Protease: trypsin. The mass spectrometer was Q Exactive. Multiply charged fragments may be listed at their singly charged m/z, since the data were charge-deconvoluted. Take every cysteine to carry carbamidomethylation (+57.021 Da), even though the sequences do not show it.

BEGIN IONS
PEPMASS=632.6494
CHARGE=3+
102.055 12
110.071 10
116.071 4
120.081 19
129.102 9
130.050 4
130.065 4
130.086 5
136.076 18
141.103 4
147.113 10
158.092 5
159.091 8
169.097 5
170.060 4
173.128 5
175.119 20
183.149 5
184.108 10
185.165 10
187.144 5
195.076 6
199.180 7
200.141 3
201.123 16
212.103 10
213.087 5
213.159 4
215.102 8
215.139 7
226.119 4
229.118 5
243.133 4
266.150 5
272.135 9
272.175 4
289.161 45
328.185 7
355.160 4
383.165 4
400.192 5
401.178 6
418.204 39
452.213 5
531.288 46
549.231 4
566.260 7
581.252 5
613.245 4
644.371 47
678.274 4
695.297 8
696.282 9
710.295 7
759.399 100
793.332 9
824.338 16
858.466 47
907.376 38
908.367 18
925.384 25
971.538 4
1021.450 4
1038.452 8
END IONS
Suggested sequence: NPPAGEEETLVDLLENR
ID confidence: near certain, 99%
PTMs: none
Calculated mass: 1894.9272 Da
Precursor mass error: -0.5 ppm
Matched intensity: 79%
Cleavages seen: 12 of 16
Neutral mass: 1894.926 Da
Order not shown by the fragments: N1-P2, P3-E6
Identified fragments: imm. E at 102.06; int PA-CO at 141.10; y1-NH3 at 158.09; int PA at 169.10; y1 at 175.12; a2 at 184.11; int LV-CO at 185.17; int TL-CO at 187.14; b2-NH3 at 195.08; int DL-CO at 201.12; b2 at 212.10; int LV at 213.16; int VD at 215.10; int TL at 215.14; int PAG at 226.12; int DL at 229.12; int LE at 243.13; y4^2 at 266.15; y2-NH3 at 272.14; y2 at 289.16; int LVD at 328.19; int PAGE at 355.16; y3-H2O at 400.19; y3-NH3 at 401.18; y3 at 418.20; int PPAGE at 452.21; y4 at 531.29; b6-NH3 at 549.23; b6 at 566.26; int PPAGEE at 581.25; int PAGEEE at 613.25; y5 at 644.37; b7-NH3 at 678.27; b7 at 695.30; y6 at 759.40; b8 at 824.34; y7 at 858.47; b9-H2O at 907.38; b9-NH3 at 908.37; b9 at 925.38; b10-NH3 at 1021.45